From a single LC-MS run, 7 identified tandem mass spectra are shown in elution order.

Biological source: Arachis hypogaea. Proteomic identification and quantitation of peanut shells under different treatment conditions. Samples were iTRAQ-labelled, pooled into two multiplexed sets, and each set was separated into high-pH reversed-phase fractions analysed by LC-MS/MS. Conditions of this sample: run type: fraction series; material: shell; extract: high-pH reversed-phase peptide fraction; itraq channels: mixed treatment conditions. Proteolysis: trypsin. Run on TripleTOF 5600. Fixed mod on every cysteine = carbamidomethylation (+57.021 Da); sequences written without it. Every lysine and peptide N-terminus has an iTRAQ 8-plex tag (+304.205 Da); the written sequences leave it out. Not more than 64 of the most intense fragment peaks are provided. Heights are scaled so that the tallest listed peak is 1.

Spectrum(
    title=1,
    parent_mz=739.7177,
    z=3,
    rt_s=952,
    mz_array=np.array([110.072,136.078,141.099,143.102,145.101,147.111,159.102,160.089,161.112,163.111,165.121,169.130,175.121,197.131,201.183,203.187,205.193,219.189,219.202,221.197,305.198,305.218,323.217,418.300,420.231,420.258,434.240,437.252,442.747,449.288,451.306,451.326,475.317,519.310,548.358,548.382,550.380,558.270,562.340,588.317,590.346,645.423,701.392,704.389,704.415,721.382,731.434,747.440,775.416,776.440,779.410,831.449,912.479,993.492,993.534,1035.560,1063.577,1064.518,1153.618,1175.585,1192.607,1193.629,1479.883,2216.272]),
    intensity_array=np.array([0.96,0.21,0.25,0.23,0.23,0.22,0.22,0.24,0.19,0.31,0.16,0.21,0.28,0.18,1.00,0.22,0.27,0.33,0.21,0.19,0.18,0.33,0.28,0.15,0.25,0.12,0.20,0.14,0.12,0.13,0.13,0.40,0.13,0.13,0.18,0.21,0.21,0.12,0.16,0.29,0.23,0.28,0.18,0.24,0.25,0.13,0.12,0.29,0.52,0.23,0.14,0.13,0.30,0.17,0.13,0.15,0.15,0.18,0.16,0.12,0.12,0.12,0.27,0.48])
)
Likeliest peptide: DVANAHIQAYEIPSATGR
P(correct): 99%
Backbone bonds with an ion: 12 of 17
Organism: Arachis hypogaea
Fragment ions: 110.072 is imm. H; 136.078 is imm. Y; 175.121 is y1; 519.310 is b2; 562.340 is a3; 588.317 is y6; 590.346 is b3; 701.392 is y7; 704.389 is b4; 775.416 is b5; 912.479 is b6; 993.492 is y9; 993.534 is b16^2; 1064.518 is y10; 1153.618 is b8; 1175.585 is y11-17; 1192.607 is y11

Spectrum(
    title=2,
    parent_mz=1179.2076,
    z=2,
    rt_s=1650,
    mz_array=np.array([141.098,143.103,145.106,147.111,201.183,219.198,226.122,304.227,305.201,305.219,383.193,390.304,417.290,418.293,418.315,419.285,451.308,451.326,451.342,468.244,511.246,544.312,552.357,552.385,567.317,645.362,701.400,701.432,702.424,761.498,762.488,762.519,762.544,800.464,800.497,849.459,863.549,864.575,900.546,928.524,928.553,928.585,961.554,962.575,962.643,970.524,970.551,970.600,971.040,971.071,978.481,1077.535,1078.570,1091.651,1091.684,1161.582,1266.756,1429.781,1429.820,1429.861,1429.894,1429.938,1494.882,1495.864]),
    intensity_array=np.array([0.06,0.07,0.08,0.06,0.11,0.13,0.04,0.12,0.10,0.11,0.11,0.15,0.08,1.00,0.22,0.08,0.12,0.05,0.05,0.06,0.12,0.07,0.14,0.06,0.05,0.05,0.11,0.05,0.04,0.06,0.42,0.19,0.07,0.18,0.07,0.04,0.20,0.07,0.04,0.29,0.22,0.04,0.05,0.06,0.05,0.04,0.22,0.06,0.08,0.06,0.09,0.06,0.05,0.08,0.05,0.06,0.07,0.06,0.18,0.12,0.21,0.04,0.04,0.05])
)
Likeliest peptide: LPGEVQPQLEVTPITK
P(correct): 99%
Backbone bonds with an ion: 9 of 15
Fragment ions: 383.193 is int PGEV; 390.304 is a1; 418.293 is b1; 451.326 is y1; 468.244 is int PQLE; 511.246 is int PGEVQ; 552.357 is y2; 701.400 is b4; 762.488 is y4; 800.497 is b5; 863.549 is y5; 900.546 is a6; 928.553 is b6; 961.554 is y15-18^2; 970.551 is y15^2; 1091.651 is y7; 1266.756 is b9; 1429.861 is y10

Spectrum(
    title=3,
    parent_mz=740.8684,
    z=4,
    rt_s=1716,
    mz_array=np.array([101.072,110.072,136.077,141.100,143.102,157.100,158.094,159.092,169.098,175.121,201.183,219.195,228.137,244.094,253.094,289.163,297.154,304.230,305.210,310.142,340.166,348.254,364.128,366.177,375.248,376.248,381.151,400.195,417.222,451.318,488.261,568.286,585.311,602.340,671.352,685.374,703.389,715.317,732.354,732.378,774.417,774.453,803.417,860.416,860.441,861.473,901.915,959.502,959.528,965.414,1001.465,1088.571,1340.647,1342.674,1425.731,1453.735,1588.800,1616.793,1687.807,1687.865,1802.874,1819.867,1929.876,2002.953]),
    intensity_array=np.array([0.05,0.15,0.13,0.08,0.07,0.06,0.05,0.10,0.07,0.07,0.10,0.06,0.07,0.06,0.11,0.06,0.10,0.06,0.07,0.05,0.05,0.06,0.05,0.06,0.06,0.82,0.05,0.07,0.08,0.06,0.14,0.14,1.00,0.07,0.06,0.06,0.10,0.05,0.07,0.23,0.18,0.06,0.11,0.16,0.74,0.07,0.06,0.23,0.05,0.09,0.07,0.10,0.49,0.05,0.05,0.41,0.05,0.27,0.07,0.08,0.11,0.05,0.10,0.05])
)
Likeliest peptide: APETAWQHDLYADQAVGAFPAQGGR
P(correct): 99%
Backbone bonds with an ion: 19 of 24
Fragment ions: 101.072 is imm. Q; 110.072 is imm. H; 136.077 is imm. Y; 158.094 is y1-17; 159.092 is imm. W; 169.098 is int PA; 175.121 is y1; 244.094 is int DQ; 253.094 is int HD; 289.163 is y3; 297.154 is int PAQ; 305.210 is tag ion; 348.254 is a1; 366.177 is int HDL; 376.248 is b1; 381.151 is int QHD; 400.195 is y4-17; 417.222 is y4; 488.261 is y5; 568.286 is y6-17; 585.311 is y6; 602.340 is b3; 685.374 is b4-18; 703.389 is b4; 732.378 is y7; 774.417 is b5; 803.417 is y8; 860.441 is y9; 959.502 is y10; 1001.465 is b15^2; 1088.571 is b7; 1340.647 is b9; 1453.735 is b10; 1588.800 is a11; 1616.793 is b11; 1687.865 is b12; 1802.874 is b13

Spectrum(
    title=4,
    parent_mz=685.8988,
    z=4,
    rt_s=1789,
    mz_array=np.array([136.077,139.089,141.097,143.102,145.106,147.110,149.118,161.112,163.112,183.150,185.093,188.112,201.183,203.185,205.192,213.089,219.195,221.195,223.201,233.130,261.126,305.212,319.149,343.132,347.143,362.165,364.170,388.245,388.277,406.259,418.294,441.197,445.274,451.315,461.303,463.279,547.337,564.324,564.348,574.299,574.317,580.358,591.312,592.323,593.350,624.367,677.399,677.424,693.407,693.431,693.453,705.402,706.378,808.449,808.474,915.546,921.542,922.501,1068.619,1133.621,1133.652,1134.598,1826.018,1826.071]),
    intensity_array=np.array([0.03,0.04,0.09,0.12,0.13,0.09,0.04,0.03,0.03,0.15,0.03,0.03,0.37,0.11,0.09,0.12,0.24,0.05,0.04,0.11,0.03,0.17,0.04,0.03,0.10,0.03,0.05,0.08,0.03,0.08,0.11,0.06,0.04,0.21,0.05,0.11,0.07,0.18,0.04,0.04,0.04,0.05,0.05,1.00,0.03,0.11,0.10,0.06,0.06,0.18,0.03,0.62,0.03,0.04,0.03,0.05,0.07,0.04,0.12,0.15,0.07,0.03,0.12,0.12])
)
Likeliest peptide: TGEIPIPYKPDIDLEK
P(correct): 99%
Backbone bonds with an ion: 11 of 15
Fragment ions: 136.077 is imm. Y; 305.212 is tag ion; 406.259 is b1; 441.197 is int PDID; 445.274 is b2-18; 451.315 is y1; 463.279 is b2; 564.324 is a3; 574.317 is b3-18; 580.358 is y2; 592.323 is b3; 693.453 is y3; 705.402 is b4; 808.449 is int YKPD; 808.474 is y4; 915.546 is b6; 921.542 is y5; 1133.621 is y7; 1826.071 is y10

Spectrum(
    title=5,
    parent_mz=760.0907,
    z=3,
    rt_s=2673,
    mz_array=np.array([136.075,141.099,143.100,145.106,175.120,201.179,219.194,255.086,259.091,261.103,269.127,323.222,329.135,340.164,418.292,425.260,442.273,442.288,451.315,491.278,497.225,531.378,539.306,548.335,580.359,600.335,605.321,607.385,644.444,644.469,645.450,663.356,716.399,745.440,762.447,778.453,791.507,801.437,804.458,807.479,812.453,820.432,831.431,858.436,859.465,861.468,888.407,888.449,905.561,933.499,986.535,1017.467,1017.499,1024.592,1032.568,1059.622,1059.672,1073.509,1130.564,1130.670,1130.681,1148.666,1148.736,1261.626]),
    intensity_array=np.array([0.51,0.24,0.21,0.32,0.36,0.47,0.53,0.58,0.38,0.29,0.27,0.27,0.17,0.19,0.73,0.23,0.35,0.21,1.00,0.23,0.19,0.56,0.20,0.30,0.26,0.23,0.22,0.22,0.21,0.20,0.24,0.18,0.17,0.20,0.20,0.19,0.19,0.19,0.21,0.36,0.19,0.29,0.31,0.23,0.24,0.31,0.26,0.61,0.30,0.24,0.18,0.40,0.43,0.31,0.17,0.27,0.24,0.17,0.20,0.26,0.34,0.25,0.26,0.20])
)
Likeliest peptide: LILFGGATAIEGGSSSAPGIR
P(correct): 99%
Backbone bonds with an ion: 11 of 20
Fragment ions: 175.120 is y1; 418.292 is b1; 442.273 is y4; 531.378 is b2; 600.335 is y6; 644.469 is b3; 831.431 is y9; 888.449 is y10; 905.561 is b6; 1017.499 is y11; 1130.564 is y12; 1130.681 is b9-18

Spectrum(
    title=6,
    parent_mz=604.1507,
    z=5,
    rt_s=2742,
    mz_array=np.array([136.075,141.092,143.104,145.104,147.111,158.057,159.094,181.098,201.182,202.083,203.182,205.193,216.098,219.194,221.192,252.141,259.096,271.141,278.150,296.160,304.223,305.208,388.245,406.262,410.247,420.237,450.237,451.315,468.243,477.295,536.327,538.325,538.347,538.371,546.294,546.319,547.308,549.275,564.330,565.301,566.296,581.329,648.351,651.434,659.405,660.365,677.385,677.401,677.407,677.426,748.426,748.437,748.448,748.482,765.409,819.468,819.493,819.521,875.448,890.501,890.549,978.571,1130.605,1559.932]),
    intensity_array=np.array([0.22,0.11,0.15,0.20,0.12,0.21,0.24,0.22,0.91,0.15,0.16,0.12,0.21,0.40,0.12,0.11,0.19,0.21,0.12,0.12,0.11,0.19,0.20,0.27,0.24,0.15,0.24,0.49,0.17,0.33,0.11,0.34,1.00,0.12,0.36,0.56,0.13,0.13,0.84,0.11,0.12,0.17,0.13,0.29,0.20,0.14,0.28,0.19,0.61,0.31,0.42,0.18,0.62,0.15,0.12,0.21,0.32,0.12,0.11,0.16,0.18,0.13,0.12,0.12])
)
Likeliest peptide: TASLAAANSGVLPPPTATLSQLISK
P(correct): 90%
Backbone bonds with an ion: 10 of 24
Fragment ions: 278.150 is int PPT-18; 296.160 is int PPT; 406.262 is b1; 451.315 is y1; 468.243 is int PPTAT; 477.295 is b2; 536.327 is a3; 538.347 is y2; 546.319 is b3-18; 564.330 is b3; 565.301 is int PPPTAT; 581.329 is int PPTATL; 651.434 is y3; 659.405 is b4-18; 677.407 is b4; 748.448 is b5; 819.493 is b6; 1130.605 is b10-18; 1559.932 is y12

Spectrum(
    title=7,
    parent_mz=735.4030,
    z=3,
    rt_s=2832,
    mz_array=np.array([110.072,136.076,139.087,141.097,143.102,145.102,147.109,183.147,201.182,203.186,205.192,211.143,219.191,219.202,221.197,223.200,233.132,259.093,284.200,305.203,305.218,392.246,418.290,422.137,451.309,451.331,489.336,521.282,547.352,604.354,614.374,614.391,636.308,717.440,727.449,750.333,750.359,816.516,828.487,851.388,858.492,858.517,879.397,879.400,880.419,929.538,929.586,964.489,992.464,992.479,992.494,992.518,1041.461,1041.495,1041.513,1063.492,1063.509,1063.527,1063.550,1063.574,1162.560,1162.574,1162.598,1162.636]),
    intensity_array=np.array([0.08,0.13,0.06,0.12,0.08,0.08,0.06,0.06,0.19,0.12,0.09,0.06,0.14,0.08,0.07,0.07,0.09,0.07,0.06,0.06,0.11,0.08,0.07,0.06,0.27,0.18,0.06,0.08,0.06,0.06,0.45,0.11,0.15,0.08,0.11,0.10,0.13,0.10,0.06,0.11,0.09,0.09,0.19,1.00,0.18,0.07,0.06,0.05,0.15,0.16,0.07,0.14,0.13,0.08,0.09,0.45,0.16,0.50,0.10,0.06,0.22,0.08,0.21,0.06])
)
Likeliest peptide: SEDNEIAVIAMLYK
P(correct): 99%
Backbone bonds with an ion: 11 of 13
Organism: Arachis hypogaea
Fragment ions: 136.076 is imm. Y; 284.200 is int IAV; 392.246 is b1; 521.282 is b2; 614.374 is y2; 636.308 is b3; 750.359 is b4; 858.517 is y4; 879.400 is b5; 929.538 is y5; 964.489 is a6; 992.479 is b6; 1063.527 is b7; 1162.598 is b8